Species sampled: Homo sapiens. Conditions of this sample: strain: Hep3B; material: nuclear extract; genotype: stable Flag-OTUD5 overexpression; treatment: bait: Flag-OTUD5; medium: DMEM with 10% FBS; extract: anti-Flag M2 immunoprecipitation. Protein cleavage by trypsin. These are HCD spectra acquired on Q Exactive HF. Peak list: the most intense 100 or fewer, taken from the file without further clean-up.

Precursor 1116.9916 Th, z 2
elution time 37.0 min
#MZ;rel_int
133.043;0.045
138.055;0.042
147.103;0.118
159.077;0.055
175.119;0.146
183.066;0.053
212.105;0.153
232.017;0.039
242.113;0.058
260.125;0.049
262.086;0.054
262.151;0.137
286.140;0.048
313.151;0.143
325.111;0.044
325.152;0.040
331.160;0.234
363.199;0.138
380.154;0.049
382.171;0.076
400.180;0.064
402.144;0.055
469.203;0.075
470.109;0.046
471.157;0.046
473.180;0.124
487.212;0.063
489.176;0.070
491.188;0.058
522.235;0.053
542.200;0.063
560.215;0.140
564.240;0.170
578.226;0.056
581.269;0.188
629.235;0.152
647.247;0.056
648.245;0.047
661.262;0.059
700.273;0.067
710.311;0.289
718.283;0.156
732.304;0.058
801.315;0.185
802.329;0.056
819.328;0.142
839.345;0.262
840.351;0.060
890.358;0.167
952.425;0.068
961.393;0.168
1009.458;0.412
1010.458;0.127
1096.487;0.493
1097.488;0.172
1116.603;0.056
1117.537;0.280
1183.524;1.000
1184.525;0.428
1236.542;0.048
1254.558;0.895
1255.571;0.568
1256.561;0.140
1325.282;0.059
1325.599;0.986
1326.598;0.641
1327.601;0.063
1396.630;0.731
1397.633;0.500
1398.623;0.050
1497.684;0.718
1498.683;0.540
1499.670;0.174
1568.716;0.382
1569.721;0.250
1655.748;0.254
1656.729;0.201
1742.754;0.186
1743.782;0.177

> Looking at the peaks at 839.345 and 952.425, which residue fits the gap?
A difference of 113.080 is observed; it matches leucine or isoleucine (L/I), residue mass 113.084.

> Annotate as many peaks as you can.
175.119 y1
262.151 y2
363.199 y3
581.269 y4
710.311 y5
839.345 y6
952.425 y7
1009.458 y8
1096.487 y9
1183.524 y10
1254.558 y11
1325.599 y12
1396.630 y13
1497.684 y14
1568.716 y15
1655.748 y16
159.077 b2
331.160 b4
491.188 b5
578.226 b6
564.240 y4-NH3
1236.542 y11-H2O
212.105 b3-H2O
313.151 b4-H2O
473.180 b5-H2O
560.215 b6-H2O
647.247 b7-H2O
718.283 b8-H2O
819.328 b9-H2O
890.358 b10-H2O
961.393 b11-H2O
242.113 int SAT-H2O
260.125 int SAT
262.086 int TC(cam)
133.043 imm. C(cam)
648.245 b7-H2O 13C
840.351 y6 13C
1010.458 y8 13C
1097.488 y9 13C
1184.525 y10 13C
1255.571 y11 13C
1326.598 y12 13C
1327.601 y12 13C2
1397.633 y13 13C
1498.683 y14 13C
1569.721 y15 13C

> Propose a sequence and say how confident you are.
ASATC(cam)SSATAAASSGLEEW(diox)TSR
Est. probability: 0.90

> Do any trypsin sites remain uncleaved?
It has none.

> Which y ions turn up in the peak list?
y1, y2, y3, y4, y5, y6, y7, y8, y9, y10, y11, y12, y13, y14, y15 and y16.